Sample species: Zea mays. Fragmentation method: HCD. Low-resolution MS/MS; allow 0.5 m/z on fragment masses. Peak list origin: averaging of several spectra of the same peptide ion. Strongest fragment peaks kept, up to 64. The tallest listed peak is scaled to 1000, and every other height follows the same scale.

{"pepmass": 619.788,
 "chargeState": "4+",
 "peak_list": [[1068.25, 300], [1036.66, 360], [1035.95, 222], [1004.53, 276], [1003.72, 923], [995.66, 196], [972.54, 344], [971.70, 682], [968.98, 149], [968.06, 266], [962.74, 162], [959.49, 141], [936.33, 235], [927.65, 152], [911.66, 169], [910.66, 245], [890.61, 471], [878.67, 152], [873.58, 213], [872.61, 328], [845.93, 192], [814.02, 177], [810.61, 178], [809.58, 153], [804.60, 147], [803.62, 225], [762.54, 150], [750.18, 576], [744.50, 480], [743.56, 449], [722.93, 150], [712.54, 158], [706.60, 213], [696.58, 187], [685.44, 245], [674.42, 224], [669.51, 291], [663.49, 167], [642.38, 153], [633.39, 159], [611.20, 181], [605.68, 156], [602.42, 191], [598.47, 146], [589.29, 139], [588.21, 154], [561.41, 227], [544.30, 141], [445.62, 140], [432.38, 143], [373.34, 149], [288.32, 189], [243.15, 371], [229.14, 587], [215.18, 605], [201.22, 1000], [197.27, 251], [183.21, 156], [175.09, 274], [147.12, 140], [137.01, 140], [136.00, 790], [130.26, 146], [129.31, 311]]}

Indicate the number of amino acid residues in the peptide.
Number of residues: 20.

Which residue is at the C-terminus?
Lysine (K).

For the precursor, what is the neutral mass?
That works out to 2475.123 Da: (m/z − 1.00728) × 4.

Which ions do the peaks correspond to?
{"147.12": "y1 +K", "432.38": "y3 +RE", "561.41": "y4 +E", "674.42": "y5 +I", "803.62": "y6 +E", "890.61": "y7 +S", "845.93": "y13++", "910.66": "y14++ +E", "968.06": "y15++ +D", "1003.72": "y16++ +A", "669.51": "y16+++", "1068.25": "y17++ +E", "750.18": "y18+++ +L", "229.14": "b2 +VE", "129.31": "y1-H2O", "201.22": "a2", "712.54": "b12++ or y17+++", "136.00": "immonium Y", "804.60": "y6 isotope"}

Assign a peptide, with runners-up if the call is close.
VELEADEYRM(ox)NGYSEIEREK
Match confidence: 99%

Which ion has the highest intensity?
m/z 201.22 is due to a2, that is, the first 2 residues (VE), charge 1+, minus CO.

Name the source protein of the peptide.
ATP synthase subunit b, chloroplastic (atpF, P48186), residues 88 to 107.